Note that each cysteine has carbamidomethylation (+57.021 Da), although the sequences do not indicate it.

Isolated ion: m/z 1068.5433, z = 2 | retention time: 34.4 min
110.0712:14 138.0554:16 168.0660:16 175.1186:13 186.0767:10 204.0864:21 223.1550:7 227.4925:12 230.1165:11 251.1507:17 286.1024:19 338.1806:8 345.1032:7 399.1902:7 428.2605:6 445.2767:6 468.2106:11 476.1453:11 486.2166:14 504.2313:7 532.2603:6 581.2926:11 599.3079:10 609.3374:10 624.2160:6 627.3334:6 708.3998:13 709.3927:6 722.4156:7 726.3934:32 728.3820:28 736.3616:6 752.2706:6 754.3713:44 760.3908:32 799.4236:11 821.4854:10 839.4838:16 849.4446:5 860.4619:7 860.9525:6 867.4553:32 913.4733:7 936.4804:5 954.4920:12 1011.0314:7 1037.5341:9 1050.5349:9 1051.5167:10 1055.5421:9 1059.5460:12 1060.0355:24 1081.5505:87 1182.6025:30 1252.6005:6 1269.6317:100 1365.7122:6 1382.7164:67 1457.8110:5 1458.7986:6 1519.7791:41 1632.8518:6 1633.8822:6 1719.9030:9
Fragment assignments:
- 1269.6317: y12
- 1081.5505: y10
- 1382.7164: y13
- 754.3713: b7
- 1519.7791: y14
- 760.3908: y14++
- 867.4553: b8
- 1182.6025: y11
- 728.3820: y6
- 1060.0355: parent-NH3++
- 286.1024: b3-H2O
- 251.1507: int. LH
- 110.0712: Imm-H
- 486.2166: b5-H2O
- 175.1186: y1
- 954.4920: b9
- 1059.5460: parent-H2O++
- 799.4236: y7
- 599.3079: b6-H2O
- 1719.9030: y16
- 1037.5341: b10-H2O
- 1055.5421: b10
- 338.1806: y2
- 860.4619: y16++
- 504.2313: b5
- 913.4733: y8
- 399.1902: b4-H2O
- 1011.0314: y19++
- 223.1550: int. LH-CO
- 1632.8518: y15
- 1252.6005: y12-NH3
- 532.2603: y4
- 736.3616: b7-H2O
- 849.4446: b8-H2O
- 936.4804: b9-H2O
Peptide candidates: {"DSTLSLHLSTPANAPVGHYR": 0.99}
Molecular formula: C93H146N28O30; Calculated mass: 2135.0760 Da; Precursor error: -1.8 ppm; Share of listed intensity explained: 71%; Protein: Protein-glutamine gamma-glutamyltransferase 2 (TGM2, P51176); Protein positions: 97-116; Protein's organism: Bos taurus

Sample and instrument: This sample is of Bos taurus origin. Conditions of this sample: strain: Holstein; material: rumen epithelium. Proteins were subjected to digestion with trypsin. Instrument: Q Exactive HF, HCD.